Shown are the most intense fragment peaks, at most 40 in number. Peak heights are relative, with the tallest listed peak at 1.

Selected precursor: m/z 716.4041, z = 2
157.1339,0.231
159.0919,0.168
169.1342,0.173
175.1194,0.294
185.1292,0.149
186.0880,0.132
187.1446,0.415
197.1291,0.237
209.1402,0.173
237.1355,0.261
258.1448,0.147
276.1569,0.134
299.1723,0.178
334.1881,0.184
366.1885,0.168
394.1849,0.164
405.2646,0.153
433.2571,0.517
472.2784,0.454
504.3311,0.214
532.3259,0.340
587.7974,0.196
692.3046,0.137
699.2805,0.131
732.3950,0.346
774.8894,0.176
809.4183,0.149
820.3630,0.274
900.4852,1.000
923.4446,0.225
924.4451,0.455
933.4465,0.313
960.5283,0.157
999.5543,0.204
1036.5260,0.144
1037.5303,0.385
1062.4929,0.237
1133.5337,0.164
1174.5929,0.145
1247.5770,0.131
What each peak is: 169.1342 is a2 | 197.1291 is b2 | 258.1448 is y2-H2O | 276.1569 is y2 | 334.1881 is internal-PVH | 405.2646 is a4 | 433.2571 is b4 | 472.2784 is y4 | 504.3311 is a5 | 532.3259 is b5 | 732.3950 is y6 | 900.4852 is y8 | 960.5283 is b9 | 999.5543 is y9
Proposed peptide: VPVHVPAPYPVEK
P(correct): 99%
Other candidates: n/a
Modifications: none
Theoretical neutral mass: 1430.7922 Da
Bonds covered: 6 of 12
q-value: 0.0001
Source protein: Putative cuticle protein (BmorCPG13, C0H6E0)
Protein's organism: Bombyx mori
Precursor neutral mass: 1430.794 Da
Order not shown by the fragments: V1-P2, V3-H4, P6-A7, P8-Y9, P10-V11, E12-K13

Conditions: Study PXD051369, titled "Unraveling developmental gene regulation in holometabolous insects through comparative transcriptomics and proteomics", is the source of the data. Taxonomy: Bombyx mori. The sample: material: whole animal; time: pupa, day 3 post-pupation; stage: pupa. Protease for the digest: trypsin. The mass spectrometer used was Orbitrap Exploris 480, with HCD as the fragmentation method.